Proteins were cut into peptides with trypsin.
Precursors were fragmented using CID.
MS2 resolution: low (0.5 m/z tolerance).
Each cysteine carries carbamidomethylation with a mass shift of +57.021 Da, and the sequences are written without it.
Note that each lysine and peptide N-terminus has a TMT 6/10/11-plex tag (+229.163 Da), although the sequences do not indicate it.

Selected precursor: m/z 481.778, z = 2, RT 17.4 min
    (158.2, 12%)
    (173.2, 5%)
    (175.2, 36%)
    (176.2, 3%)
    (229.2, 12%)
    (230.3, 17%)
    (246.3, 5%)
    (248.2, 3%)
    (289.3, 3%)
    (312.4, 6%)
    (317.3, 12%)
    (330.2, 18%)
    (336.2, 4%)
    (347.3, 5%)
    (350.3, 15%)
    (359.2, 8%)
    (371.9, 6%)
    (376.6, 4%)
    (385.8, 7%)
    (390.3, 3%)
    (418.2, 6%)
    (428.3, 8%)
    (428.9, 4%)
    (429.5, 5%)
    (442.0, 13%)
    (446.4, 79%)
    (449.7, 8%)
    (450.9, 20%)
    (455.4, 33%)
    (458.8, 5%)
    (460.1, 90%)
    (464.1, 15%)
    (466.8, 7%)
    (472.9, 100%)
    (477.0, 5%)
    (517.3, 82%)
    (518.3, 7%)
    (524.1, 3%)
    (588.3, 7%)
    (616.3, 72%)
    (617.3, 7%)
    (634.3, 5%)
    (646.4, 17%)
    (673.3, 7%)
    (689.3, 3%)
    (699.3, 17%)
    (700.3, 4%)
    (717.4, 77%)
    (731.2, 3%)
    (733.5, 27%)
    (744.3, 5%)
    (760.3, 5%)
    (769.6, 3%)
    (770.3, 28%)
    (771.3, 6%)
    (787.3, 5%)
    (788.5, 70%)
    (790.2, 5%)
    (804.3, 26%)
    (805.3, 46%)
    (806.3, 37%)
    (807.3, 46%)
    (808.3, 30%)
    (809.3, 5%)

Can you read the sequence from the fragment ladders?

The precursor sits at m/z 481.778 with charge 2+, so the neutral mass is 961.541 Da.

Take water plus a proton (19.018) as the start and read the y series from the C-terminus:
y1 175.2: +156.2 = R
y2 246.3: +71.1 = A
y3 347.3: +101.0 = T
y4 446.4: +99.1 = V
y6 646.4: +200.0 = a gap that could be A + E, or L/I + S, or T + V
Last y ion to whole peptide (MH+): 316.1 = S with the terminal +229.16

In the b series, reading runs from the N-terminus and begins at a proton (1.007):
b1 317.3: +316.3 = S with the terminal +229.16
b(n) 616.3: +299.0 = a gap that could be L/I + W
b(n) 717.4: +101.1 = T
b(n) 788.5: +71.1 = A
Between the last b ion and the whole peptide (MH+ - H2O): 156.0 = R

Combined: S<200.0>VTAR. These steps give only the mass of each gap.

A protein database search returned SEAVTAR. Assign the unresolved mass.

EA weighs 200.080, for the gap of 200.0.
Its calculated mass is 961.540 Da, and the precursor gives 961.541.

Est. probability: 98%
Assignments: 472.9 prec-18(2+); 517.3 y5 or b3; 446.4 y4; 717.4 b5; 616.3 b4; 788.5 b6; 175.2 y1; 770.3 b6-18; 330.2 y3-17; 699.3 b5-18; 646.4 y6; 158.2 y1-17; 229.2 y2-17; 317.3 b1; 428.3 b2-18 or y4-18; 617.3 b4 M+1; 418.2 a2; 771.3 b6-18 M+1; 347.3 y3; 246.3 y2; 700.3 b5-18 M+1; 289.3 a1